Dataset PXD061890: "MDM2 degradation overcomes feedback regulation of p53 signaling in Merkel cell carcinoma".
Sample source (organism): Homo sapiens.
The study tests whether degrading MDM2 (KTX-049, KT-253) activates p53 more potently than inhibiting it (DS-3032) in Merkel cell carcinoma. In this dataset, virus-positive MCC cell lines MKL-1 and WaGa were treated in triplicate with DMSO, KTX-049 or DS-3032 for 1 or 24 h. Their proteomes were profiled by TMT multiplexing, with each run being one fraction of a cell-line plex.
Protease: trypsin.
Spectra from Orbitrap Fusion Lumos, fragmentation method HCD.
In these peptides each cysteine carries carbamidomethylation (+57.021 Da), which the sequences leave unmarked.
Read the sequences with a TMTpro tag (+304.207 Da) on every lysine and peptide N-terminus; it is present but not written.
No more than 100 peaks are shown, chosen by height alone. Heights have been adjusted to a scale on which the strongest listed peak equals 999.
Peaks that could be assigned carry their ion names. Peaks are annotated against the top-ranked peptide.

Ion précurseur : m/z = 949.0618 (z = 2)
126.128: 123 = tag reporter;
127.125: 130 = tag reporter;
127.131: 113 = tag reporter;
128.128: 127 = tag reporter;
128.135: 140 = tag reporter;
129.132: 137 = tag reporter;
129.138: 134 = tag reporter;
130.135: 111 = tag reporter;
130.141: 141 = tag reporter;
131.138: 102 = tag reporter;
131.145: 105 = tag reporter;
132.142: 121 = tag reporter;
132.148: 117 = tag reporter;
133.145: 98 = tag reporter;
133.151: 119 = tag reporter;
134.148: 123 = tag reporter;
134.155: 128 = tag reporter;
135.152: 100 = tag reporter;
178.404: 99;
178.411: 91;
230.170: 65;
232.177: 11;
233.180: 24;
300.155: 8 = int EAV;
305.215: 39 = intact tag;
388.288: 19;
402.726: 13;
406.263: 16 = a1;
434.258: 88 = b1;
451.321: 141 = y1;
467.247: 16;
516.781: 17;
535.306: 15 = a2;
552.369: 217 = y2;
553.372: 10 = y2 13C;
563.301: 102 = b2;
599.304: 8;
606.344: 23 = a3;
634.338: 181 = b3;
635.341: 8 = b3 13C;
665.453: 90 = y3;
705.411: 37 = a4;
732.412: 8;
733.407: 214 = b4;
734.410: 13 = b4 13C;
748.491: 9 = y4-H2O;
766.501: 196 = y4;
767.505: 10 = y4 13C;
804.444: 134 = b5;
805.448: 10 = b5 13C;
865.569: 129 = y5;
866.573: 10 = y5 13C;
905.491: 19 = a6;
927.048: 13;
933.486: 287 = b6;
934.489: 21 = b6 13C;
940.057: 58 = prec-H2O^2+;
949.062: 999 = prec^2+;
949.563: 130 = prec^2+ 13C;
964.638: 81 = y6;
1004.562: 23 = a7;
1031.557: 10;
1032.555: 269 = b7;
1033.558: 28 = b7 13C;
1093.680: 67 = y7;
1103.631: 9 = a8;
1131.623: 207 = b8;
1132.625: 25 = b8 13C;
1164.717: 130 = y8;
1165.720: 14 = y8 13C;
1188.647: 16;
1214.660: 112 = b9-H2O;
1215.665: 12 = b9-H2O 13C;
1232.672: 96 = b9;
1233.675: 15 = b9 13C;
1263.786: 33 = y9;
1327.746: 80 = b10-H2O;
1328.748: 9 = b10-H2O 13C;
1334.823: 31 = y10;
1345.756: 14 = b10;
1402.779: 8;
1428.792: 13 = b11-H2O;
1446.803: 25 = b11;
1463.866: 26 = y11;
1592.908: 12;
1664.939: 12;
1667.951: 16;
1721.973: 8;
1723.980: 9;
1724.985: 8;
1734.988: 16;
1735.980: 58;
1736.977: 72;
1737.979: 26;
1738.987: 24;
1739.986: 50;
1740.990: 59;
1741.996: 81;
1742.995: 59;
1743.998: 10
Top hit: EEAVAEVVTITK
Match probability: 0.99
Close rivals: none close
Modifications: only the fixed ones
Elemental formula: C72[13C]14H147N15[15N]4O27
Explained intensity: 88%
Bonds covered: 11 of 11
From protein: Neurofilament medium polypeptide (NEFM, P07197)
Position in protein: 740-751
Taxon: Homo sapiens